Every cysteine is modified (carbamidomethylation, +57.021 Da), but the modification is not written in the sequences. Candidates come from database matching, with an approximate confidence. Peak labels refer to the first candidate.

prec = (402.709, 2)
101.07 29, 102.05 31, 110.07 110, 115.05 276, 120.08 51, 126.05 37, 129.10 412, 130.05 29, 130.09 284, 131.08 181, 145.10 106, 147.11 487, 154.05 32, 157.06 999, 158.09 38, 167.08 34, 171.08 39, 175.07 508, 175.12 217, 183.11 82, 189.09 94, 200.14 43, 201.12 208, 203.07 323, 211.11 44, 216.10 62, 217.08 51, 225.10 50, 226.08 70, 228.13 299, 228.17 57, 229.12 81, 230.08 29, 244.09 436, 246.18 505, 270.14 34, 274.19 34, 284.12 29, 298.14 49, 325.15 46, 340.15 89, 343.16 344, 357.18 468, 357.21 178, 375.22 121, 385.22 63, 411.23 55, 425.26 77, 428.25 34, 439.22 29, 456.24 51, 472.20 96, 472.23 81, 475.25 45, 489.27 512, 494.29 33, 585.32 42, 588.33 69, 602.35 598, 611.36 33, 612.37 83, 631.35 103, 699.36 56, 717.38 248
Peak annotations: 147.11 = y1 +K | 246.18 = y2 +V | 375.22 = y3 +E | 489.27 = y4 +N | 602.35 = y5 +L | 717.38 = y6 +D | 203.07 = b2 +SD | 129.10 = y1-H2O | 130.09 = y1-NH3 | 228.17 = y2-H2O | 357.21 = y3-H2O | 585.32 = y5-NH3 | 298.14 = b3-H2O | 175.07 = a2 | 343.16 = internal DLN | 357.18 = internal LNE | 456.24 = internal LNEV | 472.20 = internal DLNE | 102.05 = imm E
Candidates:
* SDLNEVK (almost certain, 99%)
Modified residues: none
Explained intensity: 53%
Measured neutral mass: 803.403 Da

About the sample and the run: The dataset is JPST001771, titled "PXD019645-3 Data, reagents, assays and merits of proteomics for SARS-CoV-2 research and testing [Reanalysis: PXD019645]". Experimental condition: material: cells. The proteins underwent trypsin digestion. Instrument: Orbitrap Fusion Lumos.